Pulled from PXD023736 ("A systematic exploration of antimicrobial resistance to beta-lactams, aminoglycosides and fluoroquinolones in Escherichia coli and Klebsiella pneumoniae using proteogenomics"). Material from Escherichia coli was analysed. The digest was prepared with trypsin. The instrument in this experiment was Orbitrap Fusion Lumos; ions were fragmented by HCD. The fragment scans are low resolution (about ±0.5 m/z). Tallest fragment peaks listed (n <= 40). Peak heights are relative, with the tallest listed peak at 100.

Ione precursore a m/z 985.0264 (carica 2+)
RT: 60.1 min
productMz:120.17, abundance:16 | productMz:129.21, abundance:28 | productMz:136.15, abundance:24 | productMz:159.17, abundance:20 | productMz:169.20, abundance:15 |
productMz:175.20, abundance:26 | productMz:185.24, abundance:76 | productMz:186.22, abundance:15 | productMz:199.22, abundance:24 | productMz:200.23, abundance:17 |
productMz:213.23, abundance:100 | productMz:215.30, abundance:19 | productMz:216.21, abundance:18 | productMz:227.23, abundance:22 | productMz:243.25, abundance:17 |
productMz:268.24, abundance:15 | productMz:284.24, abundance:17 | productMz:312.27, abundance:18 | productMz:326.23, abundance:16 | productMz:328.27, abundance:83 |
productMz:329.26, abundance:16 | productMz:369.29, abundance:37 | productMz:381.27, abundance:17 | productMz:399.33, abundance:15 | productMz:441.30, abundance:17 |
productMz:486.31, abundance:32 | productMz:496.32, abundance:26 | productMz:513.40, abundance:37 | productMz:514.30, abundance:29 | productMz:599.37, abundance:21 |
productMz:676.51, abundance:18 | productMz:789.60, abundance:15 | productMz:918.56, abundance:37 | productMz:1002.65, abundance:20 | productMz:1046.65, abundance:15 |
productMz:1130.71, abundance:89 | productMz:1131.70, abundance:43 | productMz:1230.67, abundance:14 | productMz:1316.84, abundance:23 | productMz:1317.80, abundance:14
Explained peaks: 513.40 = y4, 676.51 = y5 +Y, 789.60 = y6 +L, 918.56 = y7 +E, 1130.71 = y9 +PD, 1316.84 = y10 +W, 213.23 = b2 +LV, 326.23 = b3 +L, 129.21 = y1-H2O, 399.33 = y3-NH3, 496.32 = y4-NH3, 185.24 = a2, 136.15 = Imm-Y, 159.17 = Imm-W, 1131.70 = y9 iso1, 1317.80 = y10 iso1
Top candidate: LVLPDDWPDELYPLRK
ID confidence: firm, 99%
Modifications: none
Elemental formula: C93H141N21O26
Calculated mass: 1968.0357 Da
Matched intensity: 52%
Backbone bonds with an ion: 8 of 15
From protein: Formate hydrogenlyase subunit 5 (hycE, P16431)
Protein's organism: Escherichia coli
Order taken from the database: L1-V2, P4-D6, P8-D9, P13-K16